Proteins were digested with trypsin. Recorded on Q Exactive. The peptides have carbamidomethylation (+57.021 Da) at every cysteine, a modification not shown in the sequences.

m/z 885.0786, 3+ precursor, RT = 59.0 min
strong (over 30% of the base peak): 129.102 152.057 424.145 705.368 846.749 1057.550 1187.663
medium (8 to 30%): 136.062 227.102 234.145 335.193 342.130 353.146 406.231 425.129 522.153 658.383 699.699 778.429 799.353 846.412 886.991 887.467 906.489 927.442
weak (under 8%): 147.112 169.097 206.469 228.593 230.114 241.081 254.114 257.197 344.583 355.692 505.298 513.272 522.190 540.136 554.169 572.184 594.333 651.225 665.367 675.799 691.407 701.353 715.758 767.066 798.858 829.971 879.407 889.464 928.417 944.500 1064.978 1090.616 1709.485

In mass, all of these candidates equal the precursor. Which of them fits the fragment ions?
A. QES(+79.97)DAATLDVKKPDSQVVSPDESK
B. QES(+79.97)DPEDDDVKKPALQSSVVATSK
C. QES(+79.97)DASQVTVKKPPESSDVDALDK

QES(+79.97)DPEDDDVKKPALQSSVVATSK, option B. Matched b and y ions stand at 4 for A, 16 for B and 3 for C.

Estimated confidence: very strong
Annotated peaks: y1 at 147.112, y2 at 234.145, y3 at 335.193, y4 at 406.231, y5 at 505.298, y7 at 691.407, y8 at 778.429, y9 at 906.489, y11 at 1090.616, y12 at 1187.663, y12²⁺ at 594.333, y13²⁺ at 658.383, y17²⁺ at 886.991, y18²⁺ at 944.500, y20²⁺ at 1057.550, b4 at 540.136, y1-H2O at 129.102, y9-NH3 at 889.464, b2-NH3 at 241.081, a2 at 230.114, prec-NH3³⁺ at 879.407, int. PA at 169.097, int. PE at 227.102, int. KK at 257.197, int. DPE at 342.130, int. PEDDD at 572.184